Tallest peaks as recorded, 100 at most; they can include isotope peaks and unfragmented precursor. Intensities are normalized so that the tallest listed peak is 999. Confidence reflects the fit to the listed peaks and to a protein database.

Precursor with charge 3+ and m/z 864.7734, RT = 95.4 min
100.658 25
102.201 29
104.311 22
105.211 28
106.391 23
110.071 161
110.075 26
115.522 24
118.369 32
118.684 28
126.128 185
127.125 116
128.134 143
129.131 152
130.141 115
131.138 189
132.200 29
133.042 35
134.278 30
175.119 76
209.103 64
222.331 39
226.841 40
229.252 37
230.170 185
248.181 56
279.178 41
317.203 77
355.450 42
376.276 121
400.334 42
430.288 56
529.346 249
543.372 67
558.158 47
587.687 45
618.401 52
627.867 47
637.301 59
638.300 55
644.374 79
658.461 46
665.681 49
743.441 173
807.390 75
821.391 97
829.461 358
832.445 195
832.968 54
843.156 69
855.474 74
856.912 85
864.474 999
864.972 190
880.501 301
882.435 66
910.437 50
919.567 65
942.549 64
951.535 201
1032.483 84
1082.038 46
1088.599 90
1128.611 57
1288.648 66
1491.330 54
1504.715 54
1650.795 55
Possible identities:
- [+229.1629]-SLLNGDIGEC[+57.0215]TDHAHVDLQLR 0.99
PTMs: a TMT 6/10/11-plex tag on the N-terminus and carbamidomethylation on C10 | Precursor error: +0.7 ppm | Matched intensity: 55% | Bond coverage: 14 of 20 | Residues whose order the peaks leave open: N4-D6, G8-E9, T11-D12, L18-L20
Ion assignments: [(175.119, "y1"), (529.346, "y4"), (644.374, "y5"), (743.441, "y6"), (880.501, "y7"), (951.535, "y8"), (1088.599, "y9"), (882.435, "y15(2+)"), (317.203, "b1"), (430.288, "b2"), (543.372, "b3"), (829.461, "b6"), (942.549, "b7"), (1128.611, "b9"), (1288.648, "b10"), (1504.715, "b12"), (821.391, "b13(2+)"), (856.912, "b14(2+)"), (1032.483, "b17(2+)"), (209.103, "internal HA"), (110.071, "imm H"), (133.042, "imm C(cam)"), (230.170, "tag ion"), (126.128, "reporter ion"), (127.125, "reporter ion"), (128.134, "reporter ion"), (129.131, "reporter ion"), (130.141, "reporter ion"), (131.138, "reporter ion")]

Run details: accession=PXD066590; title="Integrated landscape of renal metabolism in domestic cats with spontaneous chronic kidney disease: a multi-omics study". Source species: Felis catus. Conditions of this sample: material: kidney medulla. Protease: trypsin. Measured on Orbitrap Fusion Lumos.